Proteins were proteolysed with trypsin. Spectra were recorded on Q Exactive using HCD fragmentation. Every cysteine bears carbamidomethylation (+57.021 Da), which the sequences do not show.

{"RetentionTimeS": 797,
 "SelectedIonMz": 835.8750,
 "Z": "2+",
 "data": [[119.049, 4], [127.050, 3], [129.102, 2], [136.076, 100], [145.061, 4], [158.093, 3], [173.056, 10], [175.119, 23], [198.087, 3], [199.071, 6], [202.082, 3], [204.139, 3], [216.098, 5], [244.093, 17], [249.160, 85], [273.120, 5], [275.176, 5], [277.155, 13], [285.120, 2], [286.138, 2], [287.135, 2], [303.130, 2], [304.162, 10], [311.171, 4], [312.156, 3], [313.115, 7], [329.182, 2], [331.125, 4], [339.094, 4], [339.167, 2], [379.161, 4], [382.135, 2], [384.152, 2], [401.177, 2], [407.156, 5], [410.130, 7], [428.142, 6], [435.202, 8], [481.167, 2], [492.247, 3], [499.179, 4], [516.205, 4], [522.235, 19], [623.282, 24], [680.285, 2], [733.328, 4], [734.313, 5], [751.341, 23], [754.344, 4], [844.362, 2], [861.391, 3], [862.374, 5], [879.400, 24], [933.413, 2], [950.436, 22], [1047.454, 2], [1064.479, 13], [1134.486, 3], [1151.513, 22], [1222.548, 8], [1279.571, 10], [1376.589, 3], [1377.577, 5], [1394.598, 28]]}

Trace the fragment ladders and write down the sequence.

A precursor at m/z 835.8750 with charge 2+ means a neutral mass of 1669.735 Da.

y series | from C-terminus | start H2O + H+ (19.018):
y1 175.119: +156.101 = R
y2 304.162: +129.043 = E
y3 435.202: +131.040 = M
y4 522.235: +87.033 = S
y5 623.282: +101.047 = T
y6 751.341: +128.059 = Q
y7 879.400: +128.059 = Q
y8 950.436: +71.036 = A
y9 1064.479: +114.043 = N
y10 1151.513: +87.034 = S
y11 1222.548: +71.035 = A
y12 1279.571: +57.023 = G
y13 1394.598: +115.027 = tentatively D
How far from the last y ion to MH+? 276.14 = a gap (could be L/I + Y, in either order)

Partial sequence: {276.14}{115.027}GASNAQQTSMER.

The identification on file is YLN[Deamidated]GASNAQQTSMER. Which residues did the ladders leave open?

276.14 Da is YL, whose residues add up to 276.147.
115.027 Da is N[Deamidated], whose residues add up to 115.027.
Its calculated mass is 1669.737 Da, and the precursor gives 1669.735.

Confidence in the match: firm, 99%
Assigned peaks:
136.08: immonium Y
249.16: a2
1394.60: y13
623.28: y5
879.40: y7
175.12: y1
751.34: y6
1151.51: y10
950.44: y8
522.24: y4
244.09: int(N[Deamidated]GA)
1064.48: y9
277.16: b2
1279.57: y12
304.16: y2
173.06: int(N[Deamidated]G)
435.20: y3
1222.55: y11
862.37: y7-NH3
1377.58: y13-NH3
273.12: int(ASN)
216.10: int(GAS)
734.31: y6-NH3
145.06: int(N[Deamidated]G-CO)
331.13: int(N[Deamidated]GAS)
754.34: y14++
733.33: y6-H2O
198.09: int(GAS-H2O)
861.39: y7-H2O
202.08: int(SN)
158.09: y1-NH3
1134.49: y10-NH3
1376.59: y13-H2O
401.18: int(SNAQ)
286.14: int(LN[Deamidated]G)
1047.45: y9-NH3
287.14: y2-NH3
933.41: y8-NH3